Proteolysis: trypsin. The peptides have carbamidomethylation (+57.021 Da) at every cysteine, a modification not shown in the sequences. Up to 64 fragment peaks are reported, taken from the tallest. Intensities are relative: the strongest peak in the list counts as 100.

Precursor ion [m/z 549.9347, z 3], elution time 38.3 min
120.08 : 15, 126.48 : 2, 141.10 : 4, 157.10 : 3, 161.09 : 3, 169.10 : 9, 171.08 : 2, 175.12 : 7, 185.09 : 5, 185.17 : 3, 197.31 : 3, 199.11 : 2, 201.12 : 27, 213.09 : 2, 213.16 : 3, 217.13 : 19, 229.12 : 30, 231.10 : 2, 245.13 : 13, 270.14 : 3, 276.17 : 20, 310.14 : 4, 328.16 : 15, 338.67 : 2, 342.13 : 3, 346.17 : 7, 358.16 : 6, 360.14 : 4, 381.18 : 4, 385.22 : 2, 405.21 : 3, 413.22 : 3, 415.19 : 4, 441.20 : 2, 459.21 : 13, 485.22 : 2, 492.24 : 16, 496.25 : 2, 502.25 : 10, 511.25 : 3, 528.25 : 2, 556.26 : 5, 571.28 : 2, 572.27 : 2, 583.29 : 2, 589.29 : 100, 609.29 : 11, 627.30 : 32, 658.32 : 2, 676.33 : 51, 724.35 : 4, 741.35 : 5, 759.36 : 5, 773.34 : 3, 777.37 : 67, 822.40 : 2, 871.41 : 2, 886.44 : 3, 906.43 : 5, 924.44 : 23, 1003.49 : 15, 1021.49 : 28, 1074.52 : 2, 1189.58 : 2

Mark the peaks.
175.12 is y_1 | 276.17 is y_2 | 405.21 is y_3 | 492.24 is y_4 | 589.29 is y_5 | 676.33 is y_6 | 338.67 is y_6^2 | 777.37 is y_7 | 924.44 is y_8 | 1021.49 is y_9 | 511.25 is y_9^2 | 1189.58 is y_11 | 229.12 is b_2 | 358.16 is b_3 | 459.21 is b_4 | 556.26 is b_5 | 627.30 is b_6 | 724.35 is b_7 | 871.41 is b_8 | 571.28 is y_5-18 | 572.27 is y_5-17 | 658.32 is y_6-18 | 759.36 is y_7-18 | 906.43 is y_8-18 | 1003.49 is y_9-18 | 502.25 is y_9-18^2 | 1074.52 is y_10-18 | 441.20 is b_4-18 | 609.29 is b_6-18 | 201.12 is a_2 | 141.10 is internal PA-28 | 157.10 is internal SP-28 | 169.10 is internal PA | 185.09 is internal SP | 199.11 is internal TP | 213.09 is internal ET-18 | 217.13 is internal PF-28 | 231.10 is internal ET | 245.13 is internal PF | 270.14 is internal TPA | 328.16 is internal PFT-18 | 342.13 is internal EET-18 | 346.17 is internal PFT | 360.14 is internal EET | 413.22 is internal PAPF | 120.08 is Imm-F

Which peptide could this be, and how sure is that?
VEETPAPFTSPSETR (99%)

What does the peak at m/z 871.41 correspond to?
Ion: b_8. m/z: 871.41. Corresponds to the first 8 residues (VEETPAPF), charge 1+.

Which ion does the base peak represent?
m/z 589.29 is y_5: the last 5 residues (PSETR), charge 1+.

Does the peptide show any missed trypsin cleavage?
Zero missed sites.